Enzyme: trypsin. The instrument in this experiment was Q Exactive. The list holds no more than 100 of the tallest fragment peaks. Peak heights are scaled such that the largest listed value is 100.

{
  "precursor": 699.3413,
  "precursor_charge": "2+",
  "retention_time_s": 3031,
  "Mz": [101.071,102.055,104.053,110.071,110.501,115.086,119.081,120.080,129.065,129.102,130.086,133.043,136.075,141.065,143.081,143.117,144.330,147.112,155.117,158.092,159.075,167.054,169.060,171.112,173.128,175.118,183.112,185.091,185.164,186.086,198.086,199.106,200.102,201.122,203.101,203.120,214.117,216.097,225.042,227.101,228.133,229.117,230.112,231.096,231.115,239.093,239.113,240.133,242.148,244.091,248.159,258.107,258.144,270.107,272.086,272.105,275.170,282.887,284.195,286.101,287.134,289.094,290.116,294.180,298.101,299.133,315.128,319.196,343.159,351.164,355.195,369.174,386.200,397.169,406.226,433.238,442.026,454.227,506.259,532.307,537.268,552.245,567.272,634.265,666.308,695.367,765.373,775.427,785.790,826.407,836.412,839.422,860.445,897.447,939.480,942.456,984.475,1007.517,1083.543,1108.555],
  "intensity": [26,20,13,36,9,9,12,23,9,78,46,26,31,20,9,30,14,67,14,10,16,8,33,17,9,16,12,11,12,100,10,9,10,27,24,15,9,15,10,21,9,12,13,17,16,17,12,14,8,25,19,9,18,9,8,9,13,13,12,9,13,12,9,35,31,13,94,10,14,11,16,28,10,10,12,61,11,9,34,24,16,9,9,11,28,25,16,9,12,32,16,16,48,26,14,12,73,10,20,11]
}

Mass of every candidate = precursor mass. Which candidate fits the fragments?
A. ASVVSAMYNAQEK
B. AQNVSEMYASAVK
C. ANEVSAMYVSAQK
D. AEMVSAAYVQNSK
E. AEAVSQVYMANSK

The peptide is ANEVSAMYVSAQK (C). Ion matches (b and y): 3 for A, 2 for B, 11 for C, 1 for D and 1 for E.

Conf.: almost certain
Peaks accounted for:
b2+ 186.09
b3+ 315.13
y1-H2O+ 129.10
y9+ 984.48
y1+ 147.11
y4+ 433.24
y1-NH3+ 130.09
b2-NH3+ 169.06
y7+ 826.41
b3-NH3+ 298.10
immonium Y 136.08
y8+ 897.45
immonium Q 101.07
y6+ 695.37
y5+ 532.31
y10+ 1083.54
immonium E 102.06
y2-NH3+ 258.14
internal NEV 343.16
immonium M 104.05
y2+ 275.17
a3+ 287.13
internal VSAQ 386.20
b4-NH3+ 397.17
a2+ 158.09
internal SAM-H2O 272.11
internal SAM 290.12